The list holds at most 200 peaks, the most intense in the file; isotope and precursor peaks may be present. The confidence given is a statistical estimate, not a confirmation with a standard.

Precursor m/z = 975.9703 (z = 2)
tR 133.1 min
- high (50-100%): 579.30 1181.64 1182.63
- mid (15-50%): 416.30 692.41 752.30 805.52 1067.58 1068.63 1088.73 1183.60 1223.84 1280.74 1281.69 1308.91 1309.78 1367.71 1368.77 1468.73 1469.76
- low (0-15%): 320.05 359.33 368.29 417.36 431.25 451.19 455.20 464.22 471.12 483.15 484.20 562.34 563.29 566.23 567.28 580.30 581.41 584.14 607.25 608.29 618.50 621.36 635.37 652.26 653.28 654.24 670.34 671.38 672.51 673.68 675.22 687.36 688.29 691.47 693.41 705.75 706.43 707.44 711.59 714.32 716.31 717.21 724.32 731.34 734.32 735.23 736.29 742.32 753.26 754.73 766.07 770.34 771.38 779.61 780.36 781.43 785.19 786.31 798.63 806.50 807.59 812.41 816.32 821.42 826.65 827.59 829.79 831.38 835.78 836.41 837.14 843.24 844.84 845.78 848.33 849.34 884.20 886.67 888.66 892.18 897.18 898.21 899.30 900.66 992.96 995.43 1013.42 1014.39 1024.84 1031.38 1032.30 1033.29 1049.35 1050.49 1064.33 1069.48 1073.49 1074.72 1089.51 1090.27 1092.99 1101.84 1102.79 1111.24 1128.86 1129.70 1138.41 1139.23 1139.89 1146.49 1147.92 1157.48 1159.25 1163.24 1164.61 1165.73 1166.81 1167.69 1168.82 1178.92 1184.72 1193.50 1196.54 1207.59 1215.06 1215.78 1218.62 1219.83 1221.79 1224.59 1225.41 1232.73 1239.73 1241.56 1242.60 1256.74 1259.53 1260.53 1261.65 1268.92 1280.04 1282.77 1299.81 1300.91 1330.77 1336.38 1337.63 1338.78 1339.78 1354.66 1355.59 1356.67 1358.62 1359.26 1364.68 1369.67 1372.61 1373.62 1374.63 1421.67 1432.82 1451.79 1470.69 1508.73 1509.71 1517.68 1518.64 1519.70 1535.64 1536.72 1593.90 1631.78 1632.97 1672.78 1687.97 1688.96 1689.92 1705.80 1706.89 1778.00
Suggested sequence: DM[Oxidation]GYTSVNFDLIYGLAR (near certain, 99%)
Molecular formula: C87H131N21O28S
Monoisotopic mass: 1949.9193 Da
Explained intensity: 53%
Backbone bonds with an ion: 14 of 16
Organism: Bdellovibrio bacteriovorus
Neutral mass: 1949.926 Da
Fragment matches:
- y10, 1181.64
- y10 iso1, 1182.63
- y5, 579.30
- y12, 1367.71
- y13, 1468.73
- y6, 692.41
- y9, 1067.58
- y7, 805.52
- y11, 1280.74
- y12 iso1, 1368.77
- y13 iso1, 1469.76
- y9 iso1, 1068.63
- y4, 416.30
- b7-H2O, 752.30
- y11 iso1, 1281.69
- y5 iso1, 580.30
- b9, 1031.38
- y7 iso1, 806.50
- b12, 1372.61
- y6 iso1, 693.41
- b7, 770.34
- b5, 584.14
- a4, 455.20
- b12-NH3, 1355.59
- b13, 1535.64
- b11, 1259.53
- b10, 1146.49
- b12 iso1, 1373.62
- b9-H2O, 1013.42
- b15, 1705.80
- b9 iso1, 1032.30
- y15, 1688.96
- b7 iso1, 771.38
- y15 iso1, 1689.92
- b5-H2O, 566.23
- y5-NH3, 562.34
- b4, 483.15
- b13-NH3, 1518.64
- b6-H2O, 653.28
- b13 iso1, 1536.72
- a7, 742.32
- b3, 320.05
- b15 iso1, 1706.89
- b12-NH3 iso1, 1356.67
- b7-H2O iso1, 753.26
- y3, 359.33
- b13-H2O, 1517.68
- y10-NH3, 1164.61
- y13-NH3, 1451.79
- y4 iso1, 417.36
- b13-NH3 iso1, 1519.70

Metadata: Conditions of this sample: organism: Bdellovibrio bacteriovorus; material: cells; extract: sucrose gradient top fraction (soluble cytosolic proteins); method: LTQ Orbitrap Velos, CID, 120 min stepped gradient. Proteins were digested with trypsin. The spectra were recorded with CID fragmentation. Fragment masses are of low resolution, good to about 0.5 m/z.